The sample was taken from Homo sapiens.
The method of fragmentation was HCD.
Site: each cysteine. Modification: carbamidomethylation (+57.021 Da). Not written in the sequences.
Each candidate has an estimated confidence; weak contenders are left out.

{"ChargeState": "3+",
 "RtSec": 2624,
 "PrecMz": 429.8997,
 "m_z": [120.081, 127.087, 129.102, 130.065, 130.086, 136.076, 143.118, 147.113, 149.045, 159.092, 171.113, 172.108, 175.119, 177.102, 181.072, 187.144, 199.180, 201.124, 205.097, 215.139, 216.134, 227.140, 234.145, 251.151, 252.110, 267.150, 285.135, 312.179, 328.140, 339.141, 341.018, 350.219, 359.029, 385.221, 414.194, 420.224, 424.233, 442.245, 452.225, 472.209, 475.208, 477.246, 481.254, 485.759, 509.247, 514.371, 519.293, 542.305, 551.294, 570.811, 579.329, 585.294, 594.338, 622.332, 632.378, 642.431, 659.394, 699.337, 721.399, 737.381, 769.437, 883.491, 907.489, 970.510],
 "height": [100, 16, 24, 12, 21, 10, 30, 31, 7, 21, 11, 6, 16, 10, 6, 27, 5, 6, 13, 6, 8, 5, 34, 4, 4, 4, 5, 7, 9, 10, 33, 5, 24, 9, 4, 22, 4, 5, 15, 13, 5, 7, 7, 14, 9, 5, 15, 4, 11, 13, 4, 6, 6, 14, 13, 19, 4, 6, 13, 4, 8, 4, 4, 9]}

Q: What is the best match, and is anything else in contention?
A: FGLSNHLVWSK
ID confidence: high, 99%

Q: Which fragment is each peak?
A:
Imm-F: 120.081
y1-H2O: 129.102
y1-NH3: 130.086
int GL-CO: 143.118
y1: 147.113
Imm-W: 159.092
int GL: 171.113
a2: 177.102
int LS: 201.124
b2: 205.097
y2-H2O: 216.134
y2: 234.145
int HL: 251.151
int NH: 252.110
int SNH: 339.141
int HLV: 350.219
y6++: 385.221
y3: 420.224
y7++: 442.245
int LSNH: 452.225
y8-NH3++: 477.246
y8++: 485.759
y4: 519.293
y9++: 542.305
y10++: 570.811
y5: 632.378
y6: 769.437
y8: 970.510

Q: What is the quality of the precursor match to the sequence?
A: Taking 429.8997 as the calculated m/z, the error equals +0.1 ppm.

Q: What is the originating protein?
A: Bifunctional phosphoribosylaminoimidazole carboxylase/phosphoribosylaminoimidazole succinocarboxamide synthetase (PAICS, P22234), residues 391 to 401.

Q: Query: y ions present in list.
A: y1, y2, y3, y4, y5, y6, y7, y8, y9 and y10.